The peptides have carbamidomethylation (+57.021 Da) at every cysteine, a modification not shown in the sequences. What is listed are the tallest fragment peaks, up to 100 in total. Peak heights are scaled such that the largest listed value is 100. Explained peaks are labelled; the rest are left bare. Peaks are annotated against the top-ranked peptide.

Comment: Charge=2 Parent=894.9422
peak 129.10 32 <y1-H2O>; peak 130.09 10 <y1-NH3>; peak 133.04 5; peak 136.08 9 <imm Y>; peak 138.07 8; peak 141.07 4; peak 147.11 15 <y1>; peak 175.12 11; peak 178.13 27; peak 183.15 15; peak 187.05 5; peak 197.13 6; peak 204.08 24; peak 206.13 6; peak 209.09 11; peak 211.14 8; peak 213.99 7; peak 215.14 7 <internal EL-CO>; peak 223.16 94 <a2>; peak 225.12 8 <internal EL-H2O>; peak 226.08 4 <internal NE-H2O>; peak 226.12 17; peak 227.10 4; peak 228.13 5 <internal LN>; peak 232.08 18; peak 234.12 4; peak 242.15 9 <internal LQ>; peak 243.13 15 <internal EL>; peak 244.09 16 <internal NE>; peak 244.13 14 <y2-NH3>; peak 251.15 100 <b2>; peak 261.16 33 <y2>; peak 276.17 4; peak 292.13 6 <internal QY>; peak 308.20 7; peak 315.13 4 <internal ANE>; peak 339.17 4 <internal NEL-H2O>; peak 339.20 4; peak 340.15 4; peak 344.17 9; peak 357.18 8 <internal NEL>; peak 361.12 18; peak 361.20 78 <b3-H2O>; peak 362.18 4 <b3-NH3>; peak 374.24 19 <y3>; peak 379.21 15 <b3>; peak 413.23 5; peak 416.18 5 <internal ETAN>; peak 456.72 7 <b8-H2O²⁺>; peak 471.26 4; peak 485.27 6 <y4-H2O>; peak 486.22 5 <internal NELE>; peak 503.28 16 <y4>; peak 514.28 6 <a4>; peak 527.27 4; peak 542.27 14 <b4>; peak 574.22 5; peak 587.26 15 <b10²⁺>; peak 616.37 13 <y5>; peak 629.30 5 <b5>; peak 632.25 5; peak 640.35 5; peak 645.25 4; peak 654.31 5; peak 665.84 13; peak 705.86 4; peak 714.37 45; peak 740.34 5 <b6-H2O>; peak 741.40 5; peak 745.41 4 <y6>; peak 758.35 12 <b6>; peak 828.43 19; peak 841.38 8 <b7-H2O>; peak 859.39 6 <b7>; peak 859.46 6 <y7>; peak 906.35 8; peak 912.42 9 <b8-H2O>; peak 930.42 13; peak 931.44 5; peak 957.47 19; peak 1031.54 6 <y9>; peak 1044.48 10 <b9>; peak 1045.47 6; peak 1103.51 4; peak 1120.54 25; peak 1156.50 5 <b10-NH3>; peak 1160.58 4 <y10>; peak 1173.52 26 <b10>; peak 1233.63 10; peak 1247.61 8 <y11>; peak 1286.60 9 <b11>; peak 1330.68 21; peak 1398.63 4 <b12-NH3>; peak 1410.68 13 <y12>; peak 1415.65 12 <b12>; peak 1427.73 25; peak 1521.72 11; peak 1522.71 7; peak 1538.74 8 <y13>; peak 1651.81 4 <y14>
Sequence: HLQYSETANELELNK (firm, 99%)
Formula: C77H121N21O28
Bond coverage: 14 of 14
Measured neutral mass: 1787.870 Da

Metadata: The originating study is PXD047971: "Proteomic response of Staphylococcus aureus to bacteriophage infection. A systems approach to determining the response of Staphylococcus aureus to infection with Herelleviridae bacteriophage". Material from Staphylococcus aureus was analysed. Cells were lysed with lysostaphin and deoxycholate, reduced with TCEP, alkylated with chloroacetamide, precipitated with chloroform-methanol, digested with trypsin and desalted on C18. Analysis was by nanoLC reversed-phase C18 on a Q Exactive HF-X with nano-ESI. Sample conditions: strain: SA191REV (sequence type 239); material: cells; medium: LB. Proteins were subjected to digestion with trypsin.